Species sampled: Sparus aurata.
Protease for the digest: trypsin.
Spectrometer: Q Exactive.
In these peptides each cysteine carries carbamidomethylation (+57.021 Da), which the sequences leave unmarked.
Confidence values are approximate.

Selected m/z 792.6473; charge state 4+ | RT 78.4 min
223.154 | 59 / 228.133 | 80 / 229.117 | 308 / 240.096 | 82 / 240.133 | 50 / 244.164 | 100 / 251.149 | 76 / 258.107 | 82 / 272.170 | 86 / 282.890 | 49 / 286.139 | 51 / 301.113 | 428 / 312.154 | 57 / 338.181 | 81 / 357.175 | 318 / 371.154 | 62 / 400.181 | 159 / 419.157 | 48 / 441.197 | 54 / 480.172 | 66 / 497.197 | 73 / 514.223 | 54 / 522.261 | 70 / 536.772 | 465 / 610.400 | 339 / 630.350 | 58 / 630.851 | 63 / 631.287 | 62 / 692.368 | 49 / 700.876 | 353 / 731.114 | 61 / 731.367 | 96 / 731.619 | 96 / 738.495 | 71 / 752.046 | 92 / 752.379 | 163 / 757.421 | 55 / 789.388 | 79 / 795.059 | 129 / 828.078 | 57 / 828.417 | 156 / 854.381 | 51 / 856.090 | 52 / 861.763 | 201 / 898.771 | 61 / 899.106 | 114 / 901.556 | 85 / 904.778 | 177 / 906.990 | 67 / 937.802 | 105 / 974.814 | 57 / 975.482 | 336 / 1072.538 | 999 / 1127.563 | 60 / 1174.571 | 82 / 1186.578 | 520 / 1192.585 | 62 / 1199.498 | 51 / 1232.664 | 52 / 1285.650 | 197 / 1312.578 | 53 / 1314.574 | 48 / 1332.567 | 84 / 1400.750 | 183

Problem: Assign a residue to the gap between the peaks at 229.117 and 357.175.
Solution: That is a gap of 128.058, so it matches glutamine (Q) (residue mass 128.059).

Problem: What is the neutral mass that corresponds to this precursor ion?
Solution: The value is 3166.560 Da, the product of (m/z − 1.00728) and 4.

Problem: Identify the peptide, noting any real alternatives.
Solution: VEQVETVEGCSHEVALPASDEYKPLKPR (prob. 0.99)

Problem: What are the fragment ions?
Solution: 229.117 (b2); 272.170 (y2); 286.139 (VEG internal); 357.175 (b3); 371.154 (PASD internal); 610.400 (y5); 692.368 (y12-NH3++); 700.876 (y12++); 738.495 (y6); 752.046 (y20+++); 752.379 (y20+++ isotope); 757.421 (y13++); 795.059 (y21+++); 828.078 (y22+++); 828.417 (y22+++ isotope); 861.763 (y23+++); 901.556 (y7); 904.778 (y24+++); 906.990 (y16++); 937.802 (y25+++); 1127.563 (y20++); 1232.664 (y10); 1400.750 (y12)

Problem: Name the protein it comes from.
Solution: Exosome RNA helicase MTR4 (MTREX, A0A671V4T6), residues 91 to 118.

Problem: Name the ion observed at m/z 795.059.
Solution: Peak m/z 795.059 -> y21+++: the last 21 residues (EGCSHEVALPASDEYKPLKPR), charge 3+.

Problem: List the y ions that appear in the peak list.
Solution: y2, y5, y6, y7, y10, y12, y13, y16, y20, y21, y22, y23, y24 and y25.

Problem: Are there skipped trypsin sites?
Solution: The peptide contains none.